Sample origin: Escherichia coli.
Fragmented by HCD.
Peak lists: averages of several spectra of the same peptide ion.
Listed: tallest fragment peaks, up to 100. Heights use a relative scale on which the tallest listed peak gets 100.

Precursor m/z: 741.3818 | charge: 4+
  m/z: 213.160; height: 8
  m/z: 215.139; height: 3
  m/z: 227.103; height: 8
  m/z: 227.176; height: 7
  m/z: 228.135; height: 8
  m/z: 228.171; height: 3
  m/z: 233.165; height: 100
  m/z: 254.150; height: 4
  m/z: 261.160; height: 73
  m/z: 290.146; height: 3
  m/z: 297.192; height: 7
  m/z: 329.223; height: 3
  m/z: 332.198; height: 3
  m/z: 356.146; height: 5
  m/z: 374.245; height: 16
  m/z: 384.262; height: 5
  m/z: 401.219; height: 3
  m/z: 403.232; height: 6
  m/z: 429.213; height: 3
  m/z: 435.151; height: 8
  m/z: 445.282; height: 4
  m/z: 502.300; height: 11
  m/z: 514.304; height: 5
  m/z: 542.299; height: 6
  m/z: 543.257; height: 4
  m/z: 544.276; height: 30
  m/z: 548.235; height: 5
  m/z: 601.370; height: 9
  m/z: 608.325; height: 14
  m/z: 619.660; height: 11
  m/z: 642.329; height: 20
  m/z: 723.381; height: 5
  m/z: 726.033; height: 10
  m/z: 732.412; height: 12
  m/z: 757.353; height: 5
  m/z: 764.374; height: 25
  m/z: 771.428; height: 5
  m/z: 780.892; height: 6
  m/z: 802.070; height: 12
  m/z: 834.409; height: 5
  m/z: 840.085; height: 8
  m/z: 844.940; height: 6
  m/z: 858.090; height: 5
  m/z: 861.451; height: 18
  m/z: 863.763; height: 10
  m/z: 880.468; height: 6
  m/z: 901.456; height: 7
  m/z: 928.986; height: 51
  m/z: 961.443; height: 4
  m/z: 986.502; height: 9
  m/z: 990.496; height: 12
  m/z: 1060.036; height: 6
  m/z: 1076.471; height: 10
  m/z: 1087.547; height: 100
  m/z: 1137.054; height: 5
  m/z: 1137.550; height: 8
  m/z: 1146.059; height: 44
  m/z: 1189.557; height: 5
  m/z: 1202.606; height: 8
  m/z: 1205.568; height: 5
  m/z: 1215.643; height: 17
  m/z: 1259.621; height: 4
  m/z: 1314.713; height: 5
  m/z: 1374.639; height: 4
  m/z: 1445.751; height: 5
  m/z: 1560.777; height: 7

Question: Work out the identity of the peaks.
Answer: 290.146 is y2, 403.232 is y3, 502.300 is y4, 601.370 is y5, 732.412 is y6, 861.451 is y7, 990.496 is y8, 1087.547 is y9, 544.276 is y9++, 1215.643 is y10, 608.325 is y10++, 1314.713 is y11, 1445.751 is y12, 723.381 is y12++, 1560.777 is y13, 780.892 is y13++, 844.940 is y14++, 880.468 is y15++, 928.986 is y16++, 619.660 is y16+++, 986.502 is y17++, 1060.036 is y18++, 726.033 is y19+++, 1146.059 is y20++, 764.374 is y20+++, 1202.606 is y21++, 802.070 is y21+++, 1259.621 is y22++, 840.085 is y22+++, 863.763 is y23+++, 901.456 is y24+++, 261.160 is b2, 374.245 is b3, 445.282 is b4, 1137.054 is y20-H2O++, 1137.550 is y20-NH3++, 542.299 is b5-NH3, 233.165 is a2, 213.160 is internal VL, 227.103 is internal PE, 227.176 is internal LL, 228.135 is internal NL, 228.171 is internal VK, 297.192 is internal PAK, 356.146 is internal PEE, 435.151 is internal N(deam)GFD, 543.257 is internal PAKDM, 642.329 is internal PAKDMV

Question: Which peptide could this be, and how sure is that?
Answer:
- FLLANLN(deam)GFDPAKDMVKPEEMVVLDR (prob. 99%)

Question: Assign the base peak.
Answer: The ion observed at m/z 233.165 is a2. It represents the first 2 residues (FL), charge 1+, minus CO.

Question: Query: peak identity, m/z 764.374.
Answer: For m/z 764.374, the assignment is y20+++: the last 20 residues (NGFDPAKDMVKPEEMVVLDR), charge 3+.

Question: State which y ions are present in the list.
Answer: y2, y3, y4, y5, y6, y7, y8, y9, y10, y11, y12, y13, y14, y15, y16, y17, y18, y19, y20, y21, y22, y23 and y24.

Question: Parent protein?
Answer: Isoleucine--tRNA ligase (ileS, P00956), residues 661 to 686.